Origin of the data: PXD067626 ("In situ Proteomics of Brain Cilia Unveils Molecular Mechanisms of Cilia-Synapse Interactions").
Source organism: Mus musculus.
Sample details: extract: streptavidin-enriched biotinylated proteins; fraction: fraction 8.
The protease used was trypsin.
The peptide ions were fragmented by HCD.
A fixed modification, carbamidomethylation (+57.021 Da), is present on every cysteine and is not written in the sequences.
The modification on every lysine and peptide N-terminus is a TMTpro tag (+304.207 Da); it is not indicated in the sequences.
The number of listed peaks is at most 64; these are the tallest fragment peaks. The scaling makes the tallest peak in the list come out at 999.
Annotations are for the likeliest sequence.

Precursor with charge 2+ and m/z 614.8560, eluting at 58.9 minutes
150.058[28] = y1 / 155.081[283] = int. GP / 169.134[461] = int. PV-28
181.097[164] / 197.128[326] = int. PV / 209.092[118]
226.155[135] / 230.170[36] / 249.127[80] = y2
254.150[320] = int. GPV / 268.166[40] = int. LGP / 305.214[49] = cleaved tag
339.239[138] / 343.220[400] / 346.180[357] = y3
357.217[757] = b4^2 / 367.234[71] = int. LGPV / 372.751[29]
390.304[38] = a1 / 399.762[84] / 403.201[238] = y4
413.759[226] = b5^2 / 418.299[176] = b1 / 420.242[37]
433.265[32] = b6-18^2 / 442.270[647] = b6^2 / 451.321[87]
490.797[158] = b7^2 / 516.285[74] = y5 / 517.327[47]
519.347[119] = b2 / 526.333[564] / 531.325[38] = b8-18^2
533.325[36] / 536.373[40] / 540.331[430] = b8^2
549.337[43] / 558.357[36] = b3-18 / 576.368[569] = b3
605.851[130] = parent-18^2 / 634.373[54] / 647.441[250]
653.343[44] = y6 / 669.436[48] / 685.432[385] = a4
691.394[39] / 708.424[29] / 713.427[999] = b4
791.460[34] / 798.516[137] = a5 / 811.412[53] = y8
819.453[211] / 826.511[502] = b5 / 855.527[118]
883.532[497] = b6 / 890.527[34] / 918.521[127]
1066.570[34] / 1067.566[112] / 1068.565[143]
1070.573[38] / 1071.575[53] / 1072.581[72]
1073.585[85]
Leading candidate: LTGHLGPVM (0.98)
Monoisotopic mass: 1227.6970 Da | Precursor error: +0.3 ppm | Bonds covered: 8 of 8 | Residues whose order the peaks leave open: none